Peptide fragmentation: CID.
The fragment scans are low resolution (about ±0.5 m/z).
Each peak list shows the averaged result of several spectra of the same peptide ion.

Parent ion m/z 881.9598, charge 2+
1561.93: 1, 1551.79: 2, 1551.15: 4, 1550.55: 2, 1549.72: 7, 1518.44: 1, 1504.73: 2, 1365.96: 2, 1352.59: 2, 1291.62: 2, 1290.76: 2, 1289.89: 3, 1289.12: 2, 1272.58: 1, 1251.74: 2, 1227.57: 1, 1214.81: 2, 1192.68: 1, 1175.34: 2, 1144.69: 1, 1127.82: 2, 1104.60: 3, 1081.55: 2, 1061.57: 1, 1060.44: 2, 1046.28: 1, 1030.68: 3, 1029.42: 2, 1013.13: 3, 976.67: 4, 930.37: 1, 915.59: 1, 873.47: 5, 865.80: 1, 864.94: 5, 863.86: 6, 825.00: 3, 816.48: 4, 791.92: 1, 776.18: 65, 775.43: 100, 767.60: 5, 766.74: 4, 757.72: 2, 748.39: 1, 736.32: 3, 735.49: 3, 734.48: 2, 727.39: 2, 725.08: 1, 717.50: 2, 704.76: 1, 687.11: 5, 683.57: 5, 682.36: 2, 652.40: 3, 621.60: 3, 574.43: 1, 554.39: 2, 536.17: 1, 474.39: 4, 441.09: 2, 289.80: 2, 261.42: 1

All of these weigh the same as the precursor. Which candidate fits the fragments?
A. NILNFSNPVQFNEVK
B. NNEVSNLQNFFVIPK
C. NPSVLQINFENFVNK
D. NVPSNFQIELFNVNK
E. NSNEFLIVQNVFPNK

Choose D, NVPSNFQIELFNVNK.

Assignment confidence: 99%
Annotation: 474.39: y4, 621.60: y5, 683.57: y11 2+, 734.48: y6, 775.43: y13 2+, 825.00: y14 2+, 976.67: y8, 1104.60: y9, 1289.89: b11, 1290.76: b11 iso1, 1549.72: y13, 1550.55: y13 iso1